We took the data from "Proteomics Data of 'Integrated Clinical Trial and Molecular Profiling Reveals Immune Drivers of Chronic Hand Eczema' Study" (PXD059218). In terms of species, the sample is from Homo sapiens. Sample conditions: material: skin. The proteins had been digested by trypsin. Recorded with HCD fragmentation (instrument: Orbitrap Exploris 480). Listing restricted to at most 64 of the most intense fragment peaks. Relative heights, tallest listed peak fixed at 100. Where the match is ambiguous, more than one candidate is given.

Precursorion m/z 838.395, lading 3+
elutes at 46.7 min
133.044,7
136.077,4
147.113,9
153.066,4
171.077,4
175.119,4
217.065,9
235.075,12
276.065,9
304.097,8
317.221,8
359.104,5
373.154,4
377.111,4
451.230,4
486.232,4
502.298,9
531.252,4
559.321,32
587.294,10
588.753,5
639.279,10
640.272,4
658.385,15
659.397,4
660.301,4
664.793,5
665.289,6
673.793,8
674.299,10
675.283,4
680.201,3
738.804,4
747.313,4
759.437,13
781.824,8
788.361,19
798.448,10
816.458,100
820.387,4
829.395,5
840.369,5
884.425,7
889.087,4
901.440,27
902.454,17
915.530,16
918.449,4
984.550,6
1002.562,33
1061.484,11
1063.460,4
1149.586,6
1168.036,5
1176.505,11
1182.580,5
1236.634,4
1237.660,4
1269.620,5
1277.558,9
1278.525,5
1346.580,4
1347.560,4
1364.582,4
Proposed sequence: LPM(+15.99)QTSNIC(+57.02)DTSM(+15.99)SVGTVGGQGIK (0.98)
Share of listed intensity explained: 70%
Bond coverage: 17 of 23
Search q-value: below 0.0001
From protein: Desmocollin-1 (DSC1, Q08554)
Location: 752-775
Taxon: Homo sapiens
Neutral mass: 2512.163 Da
Labelled peaks: 133.044 = C(cam) immonium, 147.113 = y1, 217.065 = internal-SM(+15.99)-H2O, 235.075 = internal-SM(+15.99), 276.065 = internal-C(+57.02)D, 317.221 = y3, 359.104 = internal-C(+57.02)DT-H2O, 373.154 = internal-PM(+15.99)Q, 377.111 = internal-C(+57.02)DT, 486.232 = b4, 502.298 = y5, 559.321 = y6, 587.294 = b5, 658.385 = y7, 759.437 = y8, 788.361 = b7, 798.448 = y9-H2O, 816.458 = y9, 884.425 = b8-NH3, 901.440 = b8, 915.530 = y10, 984.550 = y11-H2O, 1002.562 = y11, 1061.484 = b9, 1149.586 = y12, 1176.505 = b10, 1236.634 = y13, 1277.558 = b11, 1346.580 = b12-H2O, 1347.560 = b12-NH3, 1364.582 = b12